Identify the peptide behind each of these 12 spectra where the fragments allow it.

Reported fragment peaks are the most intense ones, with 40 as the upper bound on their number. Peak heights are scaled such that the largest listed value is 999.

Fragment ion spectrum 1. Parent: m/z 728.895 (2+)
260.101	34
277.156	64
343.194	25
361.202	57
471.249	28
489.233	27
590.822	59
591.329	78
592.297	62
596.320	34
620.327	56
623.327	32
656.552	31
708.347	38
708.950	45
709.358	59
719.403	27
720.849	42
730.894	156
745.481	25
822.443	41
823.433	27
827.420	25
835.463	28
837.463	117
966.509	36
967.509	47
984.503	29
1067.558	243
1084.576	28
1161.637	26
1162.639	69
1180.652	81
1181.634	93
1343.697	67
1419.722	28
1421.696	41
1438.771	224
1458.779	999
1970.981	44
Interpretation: LYLTEK(+86.04)YVWR, probability 85%
Fragment annotation:
260.101	34	?
277.156	64	b2
343.194	25	?
361.202	57	y2
471.249	28	?
489.233	27	?
590.822	59	y8^2+
591.329	78	?
592.297	62	?
596.320	34	?
620.327	56	b5
623.327	32	y4
656.552	31	?
708.347	38	?
708.950	45	?
709.358	59	?
719.403	27	?
720.849	42	?
730.894	156	?
745.481	25	?
822.443	41	?
823.433	27	?
827.420	25	?
835.463	28	?
837.463	117	y5
966.509	36	y6
967.509	47	?
984.503	29	?
1067.558	243	y7
1084.576	28	?
1161.637	26	?
1162.639	69	y8-18
1180.652	81	y8
1181.634	93	?
1343.697	67	y9
1419.722	28	?
1421.696	41	?
1438.771	224	?
1458.779	999	?
1970.981	44	?

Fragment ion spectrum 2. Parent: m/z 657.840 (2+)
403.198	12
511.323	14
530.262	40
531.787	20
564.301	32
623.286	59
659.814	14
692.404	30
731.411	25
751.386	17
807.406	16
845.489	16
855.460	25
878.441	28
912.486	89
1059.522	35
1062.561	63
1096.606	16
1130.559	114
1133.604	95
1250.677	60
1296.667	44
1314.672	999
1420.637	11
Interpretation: ALAM(+15.99)GYKPK(+86.04)AY, probability 90%
Fragment annotation:
403.198	12	b4
511.323	14	int. KPK(+86.04)A
530.262	40	y8^2+
531.787	20	b9^2+
564.301	32	y4
623.286	59	b6
659.814	14	?
692.404	30	y5
731.411	25	?
751.386	17	b7
807.406	16	?
845.489	16	?
855.460	25	y6
878.441	28	?
912.486	89	y7
1059.522	35	y8
1062.561	63	b9
1096.606	16	?
1130.559	114	y9
1133.604	95	b10
1250.677	60	?
1296.667	44	?
1314.672	999	prec
1420.637	11	?

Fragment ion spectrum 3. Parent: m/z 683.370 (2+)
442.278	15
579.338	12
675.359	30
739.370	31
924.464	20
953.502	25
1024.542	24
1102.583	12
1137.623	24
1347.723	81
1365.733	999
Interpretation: EVLAK(+86.04)C(+57.02)HPLGR, probability 40%
Fragment annotation:
442.278	15	y4
579.338	12	y5
675.359	30	?
739.370	31	y6
924.464	20	b7
953.502	25	y7
1024.542	24	y8
1102.583	12	?
1137.623	24	y9
1347.723	81	?
1365.733	999	prec

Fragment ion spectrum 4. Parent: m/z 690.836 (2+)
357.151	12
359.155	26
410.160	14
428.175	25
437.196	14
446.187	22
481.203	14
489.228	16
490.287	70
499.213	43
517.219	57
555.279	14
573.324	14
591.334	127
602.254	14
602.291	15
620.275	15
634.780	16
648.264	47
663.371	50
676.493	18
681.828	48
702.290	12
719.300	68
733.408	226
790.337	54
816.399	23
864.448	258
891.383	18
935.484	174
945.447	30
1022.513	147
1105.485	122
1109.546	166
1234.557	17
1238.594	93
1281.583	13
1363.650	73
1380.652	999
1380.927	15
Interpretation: AAESSAMAATEK(+86.04)K, probability 90%
Fragment annotation:
357.151	12	?
359.155	26	b4
410.160	14	?
428.175	25	b5-18
437.196	14	?
446.187	22	b5
481.203	14	?
489.228	16	a6
490.287	70	y3
499.213	43	b6-18
517.219	57	b6
555.279	14	y10^2+
573.324	14	y4-18
591.334	127	y4
602.254	14	?
602.291	15	?
620.275	15	?
634.780	16	?
648.264	47	b7
663.371	50	?
676.493	18	?
681.828	48	prec-18^2+
702.290	12	?
719.300	68	b8
733.408	226	y6
790.337	54	b9
816.399	23	?
864.448	258	y7
891.383	18	b10
935.484	174	y8
945.447	30	?
1022.513	147	y9
1105.485	122	?
1109.546	166	y10
1234.557	17	b12
1238.594	93	y11
1281.583	13	?
1363.650	73	?
1380.652	999	?
1380.927	15	?

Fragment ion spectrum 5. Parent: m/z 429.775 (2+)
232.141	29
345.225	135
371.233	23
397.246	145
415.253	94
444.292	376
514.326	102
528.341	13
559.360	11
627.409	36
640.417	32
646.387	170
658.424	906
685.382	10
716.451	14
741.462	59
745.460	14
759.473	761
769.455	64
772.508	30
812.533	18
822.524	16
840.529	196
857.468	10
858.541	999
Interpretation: VTK(+86.04)VLGR, probability 90%
Fragment annotation:
232.141	29	y2
345.225	135	y3
371.233	23	y6-18^2+
397.246	145	b3-18
415.253	94	b3
444.292	376	y4
514.326	102	b4
528.341	13	int. TK(+86.04)VL
559.360	11	?
627.409	36	b5
640.417	32	?
646.387	170	?
658.424	906	y5
685.382	10	?
716.451	14	?
741.462	59	y6-18
745.460	14	?
759.473	761	y6
769.455	64	?
772.508	30	?
812.533	18	?
822.524	16	?
840.529	196	?
857.468	10	?
858.541	999	prec

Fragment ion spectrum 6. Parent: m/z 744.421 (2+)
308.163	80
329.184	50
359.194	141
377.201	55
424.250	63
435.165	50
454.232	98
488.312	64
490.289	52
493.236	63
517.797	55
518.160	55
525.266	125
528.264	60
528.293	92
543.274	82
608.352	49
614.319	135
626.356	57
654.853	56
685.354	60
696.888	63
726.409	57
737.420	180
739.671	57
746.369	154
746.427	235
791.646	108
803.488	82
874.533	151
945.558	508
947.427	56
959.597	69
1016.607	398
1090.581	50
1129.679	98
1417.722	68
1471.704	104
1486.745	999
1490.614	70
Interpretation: ETGALAAAK(+86.04)VIETK, probability 90%
Fragment annotation:
308.163	80	?
329.184	50	?
359.194	141	y3-18
377.201	55	y3
424.250	63	?
435.165	50	?
454.232	98	b5-18
488.312	64	?
490.289	52	y4
493.236	63	?
517.797	55	?
518.160	55	?
525.266	125	b6-18
528.264	60	?
528.293	92	?
543.274	82	b6
608.352	49	?
614.319	135	b7
626.356	57	?
654.853	56	?
685.354	60	b8
696.888	63	?
726.409	57	?
737.420	180	?
739.671	57	?
746.369	154	?
746.427	235	?
791.646	108	?
803.488	82	y6
874.533	151	y7
945.558	508	y8
947.427	56	?
959.597	69	?
1016.607	398	y9
1090.581	50	?
1129.679	98	y10
1417.722	68	?
1471.704	104	?
1486.745	999	?
1490.614	70	?

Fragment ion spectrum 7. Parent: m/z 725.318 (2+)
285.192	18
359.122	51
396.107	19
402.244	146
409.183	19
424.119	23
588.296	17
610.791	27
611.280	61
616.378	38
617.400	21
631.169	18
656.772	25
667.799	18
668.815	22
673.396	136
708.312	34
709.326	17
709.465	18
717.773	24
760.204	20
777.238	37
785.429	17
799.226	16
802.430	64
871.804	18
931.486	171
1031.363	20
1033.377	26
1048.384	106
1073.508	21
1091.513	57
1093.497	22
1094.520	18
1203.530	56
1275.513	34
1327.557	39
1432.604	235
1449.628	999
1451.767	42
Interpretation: DNEC(+57.02)EEGK(+86.04)GGIR, probability 90%
Fragment annotation:
285.192	18	?
359.122	51	b3
396.107	19	?
402.244	146	y4
409.183	19	?
424.119	23	?
588.296	17	?
610.791	27	y10^2+
611.280	61	?
616.378	38	y5
617.400	21	?
631.169	18	b5-17
656.772	25	?
667.799	18	y11^2+
668.815	22	?
673.396	136	y6
708.312	34	?
709.326	17	?
709.465	18	?
717.773	24	?
760.204	20	b6-17
777.238	37	b6
785.429	17	y7-17
799.226	16	?
802.430	64	y7
871.804	18	?
931.486	171	y8
1031.363	20	b8-17
1033.377	26	?
1048.384	106	b8
1073.508	21	y9-18
1091.513	57	y9
1093.497	22	?
1094.520	18	?
1203.530	56	y10-17
1275.513	34	b11
1327.557	39	?
1432.604	235	?
1449.628	999	prec
1451.767	42	?

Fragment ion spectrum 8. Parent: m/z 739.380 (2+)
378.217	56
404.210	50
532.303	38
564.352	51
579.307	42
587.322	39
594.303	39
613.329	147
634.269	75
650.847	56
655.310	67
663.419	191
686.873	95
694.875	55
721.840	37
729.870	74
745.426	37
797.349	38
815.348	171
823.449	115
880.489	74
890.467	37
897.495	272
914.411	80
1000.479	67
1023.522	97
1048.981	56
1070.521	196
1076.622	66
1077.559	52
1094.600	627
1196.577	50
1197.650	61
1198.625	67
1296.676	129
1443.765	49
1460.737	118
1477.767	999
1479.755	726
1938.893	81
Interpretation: HVTLLVC(+57.02)GK(+86.04)MAY, probability 90%
Fragment annotation:
378.217	56	?
404.210	50	?
532.303	38	?
564.352	51	b5
579.307	42	?
587.322	39	?
594.303	39	?
613.329	147	b10^2+
634.269	75	?
650.847	56	?
655.310	67	y5
663.419	191	b6
686.873	95	?
694.875	55	?
721.840	37	?
729.870	74	?
745.426	37	?
797.349	38	?
815.348	171	y6
823.449	115	b7
880.489	74	?
890.467	37	?
897.495	272	?
914.411	80	y7
1000.479	67	?
1023.522	97	?
1048.981	56	?
1070.521	196	?
1076.622	66	?
1077.559	52	b9-17
1094.600	627	b9
1196.577	50	?
1197.650	61	?
1198.625	67	?
1296.676	129	b11
1443.765	49	?
1460.737	118	?
1477.767	999	?
1479.755	726	?
1938.893	81	?

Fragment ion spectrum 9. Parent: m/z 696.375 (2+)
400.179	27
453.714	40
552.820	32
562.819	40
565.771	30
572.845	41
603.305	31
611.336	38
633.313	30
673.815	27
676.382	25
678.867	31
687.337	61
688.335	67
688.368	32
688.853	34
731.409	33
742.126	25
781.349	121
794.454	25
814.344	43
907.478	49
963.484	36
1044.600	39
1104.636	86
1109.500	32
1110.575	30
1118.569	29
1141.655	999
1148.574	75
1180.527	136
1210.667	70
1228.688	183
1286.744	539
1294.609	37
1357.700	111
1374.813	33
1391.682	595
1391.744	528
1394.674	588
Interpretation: no reliable match

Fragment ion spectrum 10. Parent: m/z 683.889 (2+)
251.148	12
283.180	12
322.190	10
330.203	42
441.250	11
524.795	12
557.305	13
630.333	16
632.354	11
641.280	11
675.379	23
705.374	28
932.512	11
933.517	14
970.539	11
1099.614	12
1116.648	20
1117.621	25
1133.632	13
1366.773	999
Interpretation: HLALNLQEK(+86.04)SK, probability 35%
Fragment annotation:
251.148	12	b2
283.180	12	?
322.190	10	b3
330.203	42	?
441.250	11	?
524.795	12	?
557.305	13	?
630.333	16	?
632.354	11	?
641.280	11	?
675.379	23	prec-17^2+
705.374	28	y5
932.512	11	y7
933.517	14	?
970.539	11	?
1099.614	12	y9-17
1116.648	20	y9
1117.621	25	?
1133.632	13	b9
1366.773	999	prec

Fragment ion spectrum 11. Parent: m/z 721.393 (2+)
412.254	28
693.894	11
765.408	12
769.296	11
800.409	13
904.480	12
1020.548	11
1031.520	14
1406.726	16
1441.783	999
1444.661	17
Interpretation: AQLVQHK(+86.04)EFQK, probability 35%
Fragment annotation:
412.254	28	b4
693.894	11	?
765.408	12	y5
769.296	11	?
800.409	13	?
904.480	12	?
1020.548	11	b8
1031.520	14	?
1406.726	16	?
1441.783	999	prec
1444.661	17	?

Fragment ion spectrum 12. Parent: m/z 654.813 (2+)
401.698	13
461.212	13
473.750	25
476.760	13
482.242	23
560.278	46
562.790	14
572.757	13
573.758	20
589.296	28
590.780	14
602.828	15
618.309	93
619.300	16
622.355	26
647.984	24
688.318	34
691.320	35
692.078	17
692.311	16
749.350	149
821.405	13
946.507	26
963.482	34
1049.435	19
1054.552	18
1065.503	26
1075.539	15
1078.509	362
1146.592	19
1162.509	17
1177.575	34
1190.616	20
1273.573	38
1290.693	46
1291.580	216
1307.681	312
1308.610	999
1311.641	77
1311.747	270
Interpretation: MVDK(+86.04)MDQDLK, probability 90%
Fragment annotation:
401.698	13	?
461.212	13	?
473.750	25	?
476.760	13	?
482.242	23	y7^2+
560.278	46	b4
562.790	14	?
572.757	13	b9-18^2+
573.758	20	?
589.296	28	y9^2+
590.780	14	?
602.828	15	?
618.309	93	y5
619.300	16	?
622.355	26	?
647.984	24	?
688.318	34	?
691.320	35	b5
692.078	17	?
692.311	16	?
749.350	149	y6
821.405	13	?
946.507	26	?
963.482	34	y7
1049.435	19	b8
1054.552	18	?
1065.503	26	?
1075.539	15	?
1078.509	362	y8
1146.592	19	?
1162.509	17	b9
1177.575	34	y9
1190.616	20	?
1273.573	38	?
1290.693	46	?
1291.580	216	?
1307.681	312	?
1308.610	999	prec
1311.641	77	?
1311.747	270	?

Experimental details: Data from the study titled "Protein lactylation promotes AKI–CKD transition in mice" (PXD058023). Sample source (organism): Mus musculus. The digest was prepared with trypsin. Data were collected on timsTOF Pro. Note that fragments of known charge are reported as if singly charged.